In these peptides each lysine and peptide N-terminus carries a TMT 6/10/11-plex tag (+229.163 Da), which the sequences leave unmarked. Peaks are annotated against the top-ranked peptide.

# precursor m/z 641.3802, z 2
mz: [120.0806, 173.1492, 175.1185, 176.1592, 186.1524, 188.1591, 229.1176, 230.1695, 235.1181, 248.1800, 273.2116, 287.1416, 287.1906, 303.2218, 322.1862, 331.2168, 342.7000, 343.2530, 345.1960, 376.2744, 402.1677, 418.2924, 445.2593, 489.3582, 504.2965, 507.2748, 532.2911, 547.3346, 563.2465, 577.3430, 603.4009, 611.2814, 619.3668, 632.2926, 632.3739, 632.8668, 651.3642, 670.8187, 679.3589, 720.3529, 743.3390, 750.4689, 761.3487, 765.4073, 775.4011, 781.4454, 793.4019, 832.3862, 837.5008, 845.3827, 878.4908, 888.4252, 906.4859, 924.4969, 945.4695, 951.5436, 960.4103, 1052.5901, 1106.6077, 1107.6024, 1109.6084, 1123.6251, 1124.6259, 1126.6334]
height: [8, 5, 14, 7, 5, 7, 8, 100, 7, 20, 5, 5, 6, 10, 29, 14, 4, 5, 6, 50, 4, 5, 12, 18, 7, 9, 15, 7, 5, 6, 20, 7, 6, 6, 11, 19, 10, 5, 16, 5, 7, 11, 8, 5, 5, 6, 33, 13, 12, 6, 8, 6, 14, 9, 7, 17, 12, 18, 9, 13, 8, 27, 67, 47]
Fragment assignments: y1 +K 376.2744; y2 +L 489.3582; y3 +N 603.4009; y4 +F 750.4689; y5 +S 837.5008; y6 +N 951.5436; b1 +T 331.2168; b2 +N 445.2593; b3 +S 532.2911; b4 +F 679.3589; b5 +N 793.4019; b6 +L 906.4859; a1 303.2218; a3 504.2965; a4 651.3642; a5 765.4073; a6 878.4908; precursor-H2O++ 632.3739; precursor-NH3++ 632.8668; imm. F 120.0806; tag ion 230.1695
Candidates:
- TNSFNLK | confident
Modifications: only the fixed ones
Elemental formula: C52[13C]8H98N12[15N]2O16
Error: -2.8 ppm
Matched intensity: 47%
Order taken from the database: none

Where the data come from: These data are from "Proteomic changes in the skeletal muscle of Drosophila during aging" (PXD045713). Organism(s): Drosophila melanogaster. Sample conditions: run type: fraction series; strain: w1118; material: thorax (skeletal muscle), male; mixed conditions: age 1 week and 8 weeks; fraction: 3. Peptides were generated by digestion with trypsin. The spectra come from Orbitrap Fusion, and fragmentation was by HCD.